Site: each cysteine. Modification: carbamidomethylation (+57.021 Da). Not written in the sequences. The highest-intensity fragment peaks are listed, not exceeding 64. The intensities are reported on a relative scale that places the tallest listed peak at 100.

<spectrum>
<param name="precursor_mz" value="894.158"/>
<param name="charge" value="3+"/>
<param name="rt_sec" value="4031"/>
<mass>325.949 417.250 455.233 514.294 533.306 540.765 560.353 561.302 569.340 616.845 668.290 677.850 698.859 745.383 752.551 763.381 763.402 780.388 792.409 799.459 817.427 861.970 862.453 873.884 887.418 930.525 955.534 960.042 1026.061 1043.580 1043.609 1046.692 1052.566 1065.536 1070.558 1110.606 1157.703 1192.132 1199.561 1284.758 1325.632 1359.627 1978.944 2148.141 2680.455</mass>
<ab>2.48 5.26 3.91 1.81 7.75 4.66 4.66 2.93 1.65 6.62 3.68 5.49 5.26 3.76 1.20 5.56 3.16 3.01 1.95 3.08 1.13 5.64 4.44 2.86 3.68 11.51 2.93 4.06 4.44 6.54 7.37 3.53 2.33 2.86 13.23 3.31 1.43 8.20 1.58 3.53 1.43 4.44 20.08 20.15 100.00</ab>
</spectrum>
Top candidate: KAVYAPDPLDPTQQILIEEGQKVK (prob. 90%)
Mods: none
Bond coverage: 9 of 23
Source protein: DUF3078 domain-containing protein (Fjoh_1522, A5FJS1)
Observed mass: 2679.452 Da
Order not shown by the fragments: K1-A5, P8-L9, P11-Q13, Q14-I15, E18-K24
Fragment annotation: b5 (533.306), b13++ (698.859), b7 (745.383), y7 (817.427), y8 (930.525), b9 (955.534), y17-NH3++ (960.042), y18++ (1026.061), y9 (1043.609), b19-H2O++ (1052.566), b10 (1070.558), y11 (1284.758), y19 (2148.141), p (2680.455)

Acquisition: The origin of the sample is Flavobacterium johnsoniae. Digestion protease: trypsin. Instrument | timsTOF Pro.